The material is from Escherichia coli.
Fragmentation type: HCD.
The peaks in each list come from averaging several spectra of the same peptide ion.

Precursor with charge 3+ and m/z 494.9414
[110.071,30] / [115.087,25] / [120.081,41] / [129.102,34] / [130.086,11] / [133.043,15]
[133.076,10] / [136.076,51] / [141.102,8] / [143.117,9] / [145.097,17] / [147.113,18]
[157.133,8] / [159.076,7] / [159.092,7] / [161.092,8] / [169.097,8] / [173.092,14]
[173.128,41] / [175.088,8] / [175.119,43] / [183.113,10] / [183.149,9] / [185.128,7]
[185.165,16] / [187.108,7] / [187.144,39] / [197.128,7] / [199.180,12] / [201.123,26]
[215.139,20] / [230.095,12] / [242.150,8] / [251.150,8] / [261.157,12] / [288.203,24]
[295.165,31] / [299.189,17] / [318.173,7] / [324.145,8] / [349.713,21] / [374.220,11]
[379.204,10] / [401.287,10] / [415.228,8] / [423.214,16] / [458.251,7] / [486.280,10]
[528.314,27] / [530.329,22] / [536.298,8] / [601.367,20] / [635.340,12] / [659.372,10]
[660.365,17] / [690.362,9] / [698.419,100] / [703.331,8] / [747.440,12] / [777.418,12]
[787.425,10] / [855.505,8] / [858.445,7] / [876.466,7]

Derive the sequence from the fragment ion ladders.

The precursor appears at m/z 494.9414 with charge 3+; its neutral mass is 1481.802 Da.

y-ion ladder, read starting at the C-terminus, from H2O plus a proton (19.018):
y1 175.119: +156.101 = R
y2 288.203: +113.084 = L/I
y3 401.287: +113.084 = L/I
y4 530.329: +129.042 = E
y5 601.367: +71.038 = A
y6 698.419: +97.052 = P
y? 858.445: +160.026 = possibly C + G (order not shown)
From the final y ion to the full peptide (MH+): 624.36 = residues left unassigned

The b series is read from the N-terminus and starts from a proton (1.007):
b2 159.076: +158.069 = possibly A + S, or G + T (order not shown)
b4 415.228: +256.152 = possibly K + Q (order not shown)
b5 528.314: +113.086 = L/I

Joining the ladders at b 528.314 and y 858.445: 97.06 = P

That gives [158.069 Da][256.152 Da]LP[160.026 Da]PAELLR; these steps do not settle the rest. L is written for L/I.

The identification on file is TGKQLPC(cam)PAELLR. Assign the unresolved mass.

158.069 Da is TG, whose residues add up to 158.069.
256.152 Da is KQ, whose residues add up to 256.154.
160.026 Da is C(cam), whose residues add up to 160.031.
Whole peptide: calculated 1481.802 Da, measured 1481.802.

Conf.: 0.99
Matched peaks:
ion	m/z
y6	698.419
y1	175.119
b5	528.314
y2	288.203
y4	530.329
y6++	349.713
y5	601.367
imm. C(cam)	133.043
y3	401.287
b4	415.228
b2	159.076
y7	858.445